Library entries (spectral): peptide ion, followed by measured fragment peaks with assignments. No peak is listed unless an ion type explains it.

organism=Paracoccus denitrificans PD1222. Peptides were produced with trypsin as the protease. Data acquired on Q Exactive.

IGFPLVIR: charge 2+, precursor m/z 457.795
70.066 16 imm P
72.082 2 imm V
86.097 85 imm L/I
112.088 2 imm R-NH3
120.081 100 imm F
143.118 3 a2
171.113 14 b2
175.119 14 y1
183.149 7 PL-CO internal
211.144 7 PL internal
213.160 1 LV internal
217.134 1 FP-CO internal
245.129 1 FP internal
271.177 2 y2-NH3
288.204 4 y2
299.208 30 y5++
310.213 4 PLV internal
318.182 2 b3
372.742 3 y6++
387.272 11 y3
500.356 12 y4
580.381 2 y5-NH3
597.409 58 y5
744.477 5 y6
801.498 23 y7
Confidence: very high